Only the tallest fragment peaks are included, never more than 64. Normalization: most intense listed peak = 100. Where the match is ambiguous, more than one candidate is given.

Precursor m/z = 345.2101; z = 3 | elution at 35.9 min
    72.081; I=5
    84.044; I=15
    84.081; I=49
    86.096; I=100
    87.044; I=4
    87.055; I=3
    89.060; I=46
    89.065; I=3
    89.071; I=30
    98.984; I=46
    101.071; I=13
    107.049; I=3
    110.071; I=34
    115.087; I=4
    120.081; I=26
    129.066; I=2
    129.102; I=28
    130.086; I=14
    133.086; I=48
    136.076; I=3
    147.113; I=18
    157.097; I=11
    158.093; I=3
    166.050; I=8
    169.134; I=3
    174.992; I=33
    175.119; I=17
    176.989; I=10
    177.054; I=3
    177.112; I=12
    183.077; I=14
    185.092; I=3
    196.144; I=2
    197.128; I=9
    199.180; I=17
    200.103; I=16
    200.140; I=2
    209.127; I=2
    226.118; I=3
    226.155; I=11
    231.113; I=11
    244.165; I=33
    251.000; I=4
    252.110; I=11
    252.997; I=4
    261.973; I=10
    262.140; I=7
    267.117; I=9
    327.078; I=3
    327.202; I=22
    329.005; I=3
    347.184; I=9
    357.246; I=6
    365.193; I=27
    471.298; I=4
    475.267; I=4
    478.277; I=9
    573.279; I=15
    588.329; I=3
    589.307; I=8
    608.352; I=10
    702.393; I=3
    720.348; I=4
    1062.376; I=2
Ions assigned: y_1 +K at 147.113; y_2 +P at 244.165; y_3 +I at 357.246; y_5 +HN at 608.352; b_2 +AQ at 200.103; y_1-H2O at 129.102; y_1-NH3 at 130.086; y_2-H2O at 226.155; b_2-NH3 at 183.077; internal IHN at 365.193; internal IIHN at 478.277; imm Q-NH3 at 84.044; imm K-NH3 at 84.081; imm L/I at 86.096; imm N at 87.055; imm Q at 101.071; imm H at 110.071
Hits:
- AQIIHNIPK - 0.50
- AQILHNIPK - 0.50

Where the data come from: Sample details: organism: Helicobacter pylori. Protease used: trypsin.